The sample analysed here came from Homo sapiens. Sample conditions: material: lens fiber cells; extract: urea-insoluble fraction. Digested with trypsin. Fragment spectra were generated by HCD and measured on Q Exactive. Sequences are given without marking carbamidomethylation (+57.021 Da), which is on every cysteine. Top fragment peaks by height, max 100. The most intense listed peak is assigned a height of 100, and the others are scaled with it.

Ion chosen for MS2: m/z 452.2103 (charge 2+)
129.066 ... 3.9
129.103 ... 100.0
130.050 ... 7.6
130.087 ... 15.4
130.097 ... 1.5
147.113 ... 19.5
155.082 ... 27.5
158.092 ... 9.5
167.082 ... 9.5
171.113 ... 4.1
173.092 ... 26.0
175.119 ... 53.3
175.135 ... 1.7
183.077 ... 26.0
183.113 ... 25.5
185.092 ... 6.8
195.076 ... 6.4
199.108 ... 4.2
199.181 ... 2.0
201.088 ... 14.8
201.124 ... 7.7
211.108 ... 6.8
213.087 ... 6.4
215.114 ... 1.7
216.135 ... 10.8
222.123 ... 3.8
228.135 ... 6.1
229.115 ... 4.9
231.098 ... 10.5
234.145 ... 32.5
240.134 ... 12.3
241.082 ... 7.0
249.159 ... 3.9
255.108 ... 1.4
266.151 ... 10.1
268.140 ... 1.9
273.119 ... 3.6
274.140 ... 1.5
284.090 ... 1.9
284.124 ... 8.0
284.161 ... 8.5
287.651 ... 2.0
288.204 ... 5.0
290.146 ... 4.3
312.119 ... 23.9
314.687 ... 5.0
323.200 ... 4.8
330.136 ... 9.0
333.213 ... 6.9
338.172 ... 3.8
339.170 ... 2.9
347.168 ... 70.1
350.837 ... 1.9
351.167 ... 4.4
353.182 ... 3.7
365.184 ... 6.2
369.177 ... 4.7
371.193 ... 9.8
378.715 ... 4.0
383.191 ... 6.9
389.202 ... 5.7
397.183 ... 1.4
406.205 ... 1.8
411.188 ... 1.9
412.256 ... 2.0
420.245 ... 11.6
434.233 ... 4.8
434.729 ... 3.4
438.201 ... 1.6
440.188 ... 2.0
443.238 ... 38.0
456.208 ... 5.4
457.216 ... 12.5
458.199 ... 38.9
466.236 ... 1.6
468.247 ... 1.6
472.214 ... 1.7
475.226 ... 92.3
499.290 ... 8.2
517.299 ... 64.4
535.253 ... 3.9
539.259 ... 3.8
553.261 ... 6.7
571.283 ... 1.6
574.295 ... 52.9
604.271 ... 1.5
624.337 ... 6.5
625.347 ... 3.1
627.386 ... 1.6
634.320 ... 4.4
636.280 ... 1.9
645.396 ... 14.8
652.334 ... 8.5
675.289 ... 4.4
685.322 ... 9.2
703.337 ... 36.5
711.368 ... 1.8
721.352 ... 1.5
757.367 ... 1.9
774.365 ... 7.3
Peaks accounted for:
* 175.119 = y1+
* 290.146 = y2+
* 347.168 = y3+
* 475.226 = y4+
* 574.295 = y5+
* 287.651 = y5++
* 703.337 = y6+
* 201.088 = b2+
* 158.092 = y1-NH3+
* 273.119 = y2-NH3+
* 457.216 = y4-H2O+
* 458.199 = y4-NH3+
* 685.322 = y6-H2O+
* 183.077 = b2-H2O+
* 312.119 = b3-H2O+
* 411.188 = b4-H2O+
* 173.092 = a2+
* 228.135 = internal VQ
Possible sequences:
1) EAEVQGDR [firm, 99%]
Modifications: none; Monoisotopic mass: 902.4094 Da; Mass error: -3.7 ppm; Explained intensity: 41%; Backbone bonds with an ion: 6 of 7; Source protein: Periaxin (PRX, Q9BXM0); Residues the ladder does not order: E1-A2